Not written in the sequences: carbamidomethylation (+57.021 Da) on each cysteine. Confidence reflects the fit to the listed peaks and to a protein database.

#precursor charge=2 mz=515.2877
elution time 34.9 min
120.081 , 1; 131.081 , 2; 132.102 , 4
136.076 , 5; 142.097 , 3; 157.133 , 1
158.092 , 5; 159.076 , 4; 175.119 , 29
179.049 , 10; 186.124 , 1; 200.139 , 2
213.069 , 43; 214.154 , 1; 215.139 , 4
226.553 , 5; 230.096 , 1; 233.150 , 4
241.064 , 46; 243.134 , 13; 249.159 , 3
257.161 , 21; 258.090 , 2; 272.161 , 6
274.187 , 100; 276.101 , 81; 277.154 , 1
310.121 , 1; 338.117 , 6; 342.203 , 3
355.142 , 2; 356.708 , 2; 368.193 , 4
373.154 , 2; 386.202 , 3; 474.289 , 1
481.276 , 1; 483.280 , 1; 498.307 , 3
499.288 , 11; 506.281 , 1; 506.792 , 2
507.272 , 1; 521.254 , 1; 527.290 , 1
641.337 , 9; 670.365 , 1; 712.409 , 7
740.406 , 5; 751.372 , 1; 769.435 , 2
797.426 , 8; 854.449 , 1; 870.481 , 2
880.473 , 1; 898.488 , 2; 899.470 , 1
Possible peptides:
1. AIRGENVGTL | 85%
PTMs: none
Monoisotopic mass: 1028.5615 Da
Share of listed intensity explained: 11%
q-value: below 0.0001
Protein match: Uridylate kinase (pyrH, H9UCA6)
Location: 220-229
Species: Fervidobacterium pennivorans
Measured neutral mass: 1028.561 Da
Cleavage: one end was not made by the enzyme
Peaks accounted for: 132.10 -> y1, 157.13 -> a2, 215.14 -> y2-18, 233.15 -> y2, 272.16 -> y3-18, 506.28 -> prec-18^2, 527.29 -> b5, 641.34 -> b6, 712.41 -> a7, 740.41 -> b7, 769.44 -> a8, 797.43 -> b8, 880.47 -> b9-18

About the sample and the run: The specimen is from Fervidobacterium pennivorans DSM 9078. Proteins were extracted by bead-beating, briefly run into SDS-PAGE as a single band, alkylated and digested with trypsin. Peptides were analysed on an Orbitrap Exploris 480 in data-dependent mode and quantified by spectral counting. The sample: strain: DSM 9078; genome: CP003260. Digested with trypsin. What were the spectra measured on? Orbitrap Exploris 480.